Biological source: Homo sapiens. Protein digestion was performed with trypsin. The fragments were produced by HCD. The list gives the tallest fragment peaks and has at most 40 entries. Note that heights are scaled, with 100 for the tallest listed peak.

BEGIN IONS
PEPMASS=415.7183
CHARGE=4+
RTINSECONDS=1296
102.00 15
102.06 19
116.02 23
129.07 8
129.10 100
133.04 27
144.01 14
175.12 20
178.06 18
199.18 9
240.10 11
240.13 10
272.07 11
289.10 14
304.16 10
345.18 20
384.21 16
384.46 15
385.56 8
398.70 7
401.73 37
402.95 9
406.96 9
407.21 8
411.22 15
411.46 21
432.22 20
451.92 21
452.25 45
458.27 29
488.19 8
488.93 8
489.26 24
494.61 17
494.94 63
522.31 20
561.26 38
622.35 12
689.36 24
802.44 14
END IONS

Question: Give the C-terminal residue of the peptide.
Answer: Arginine [R].

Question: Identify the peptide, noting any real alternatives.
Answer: C[Carbamidomethyl]QQAEKILKEQER
Estimated probability: 0.99

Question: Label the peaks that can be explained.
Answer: 561.26 (y4), 401.73 (y6²⁺), 458.27 (y7²⁺), 133.04 (a1), 689.36 (y5), 411.46 (precursor-NH3⁴⁺), 175.12 (y1), 522.31 (y8²⁺), 432.22 (y3), 345.18 (y5²⁺), 102.06 (imm(E)), 411.22 (precursor-H2O⁴⁺), 289.10 (b2), 802.44 (y6), 622.35 (y10²⁺), 272.07 (b2-NH3), 304.16 (y2), 488.19 (b4)

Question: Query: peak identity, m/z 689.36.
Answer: The signal at m/z 689.36 is annotated y5: the last 5 residues (KEQER), charge 1+.

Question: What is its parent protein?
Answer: Stress-induced-phosphoprotein 1 (STIP1, P31948), residues 339 to 351.

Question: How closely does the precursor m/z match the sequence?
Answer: From the calculated m/z, 415.7175, an error of +1.9 ppm follows.

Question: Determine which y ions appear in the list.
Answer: y1, y2, y3, y4, y5, y6, y7, y8 and y10.